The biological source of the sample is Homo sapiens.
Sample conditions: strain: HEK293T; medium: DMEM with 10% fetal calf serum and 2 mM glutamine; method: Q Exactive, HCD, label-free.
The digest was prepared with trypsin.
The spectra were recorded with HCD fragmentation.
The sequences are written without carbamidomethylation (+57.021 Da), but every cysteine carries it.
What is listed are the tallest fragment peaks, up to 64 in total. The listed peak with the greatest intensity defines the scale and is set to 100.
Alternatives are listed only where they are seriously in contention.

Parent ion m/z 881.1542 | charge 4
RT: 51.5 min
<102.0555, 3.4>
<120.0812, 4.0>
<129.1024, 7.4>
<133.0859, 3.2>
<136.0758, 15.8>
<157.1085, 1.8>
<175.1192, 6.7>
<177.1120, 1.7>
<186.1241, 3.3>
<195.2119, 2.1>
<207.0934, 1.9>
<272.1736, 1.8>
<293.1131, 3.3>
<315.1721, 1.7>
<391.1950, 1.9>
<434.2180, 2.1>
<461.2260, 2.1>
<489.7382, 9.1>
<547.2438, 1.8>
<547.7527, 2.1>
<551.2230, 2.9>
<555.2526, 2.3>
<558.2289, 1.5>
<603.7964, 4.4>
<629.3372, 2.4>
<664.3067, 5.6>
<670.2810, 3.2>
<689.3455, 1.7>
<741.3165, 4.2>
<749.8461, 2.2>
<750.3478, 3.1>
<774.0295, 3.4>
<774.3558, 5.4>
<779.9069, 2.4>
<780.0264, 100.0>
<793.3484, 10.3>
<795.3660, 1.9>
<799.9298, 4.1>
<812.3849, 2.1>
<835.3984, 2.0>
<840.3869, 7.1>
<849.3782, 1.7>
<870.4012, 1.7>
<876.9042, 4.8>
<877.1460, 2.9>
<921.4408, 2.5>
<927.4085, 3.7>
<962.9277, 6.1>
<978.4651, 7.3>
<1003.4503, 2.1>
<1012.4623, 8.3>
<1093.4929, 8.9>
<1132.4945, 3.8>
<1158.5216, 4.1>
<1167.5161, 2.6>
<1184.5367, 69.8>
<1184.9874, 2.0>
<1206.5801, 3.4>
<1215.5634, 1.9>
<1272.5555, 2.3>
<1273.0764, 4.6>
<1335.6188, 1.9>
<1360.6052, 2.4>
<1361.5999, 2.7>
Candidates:
1. RGFGFVEFEDPRDADDAVYELDGKELCSER (0.99)
Error: +1.0 ppm | Explained intensity: 79% | Protein: Serine/arginine-rich splicing factor 5 (SRSF5, Q13243) | Stretches of unproven order: R1-D10, P11-A14, S28-E29
Interpreted peaks:
102.0555: immonium E
120.0812: immonium F
136.0758: immonium Y
157.1085: y1-18
175.1192: y1
186.1241: internal GK
293.1131: internal YE
391.1950: y3
461.2260: y7^2
489.7382: y8^2
547.2438: y9^2
551.2230: y4
555.2526: internal PRDAD
603.7964: y10^2
664.3067: y5
670.2810: internal PRDADD
749.8461: y12^2
750.3478: y12^2+i
780.0264: y20^3
793.3484: y6
812.3849: b14^2
876.9042: precursor-17^4
921.4408: y7
927.4085: b16^2
962.9277: b17^2
978.4651: y8
1003.4503: b18-18^2
1012.4623: b18^2
1093.4929: y9
1158.5216: b20^2
1167.5161: b10-17
1184.5367: b10
1206.5801: y10
1272.5555: b22^2
1335.6188: y11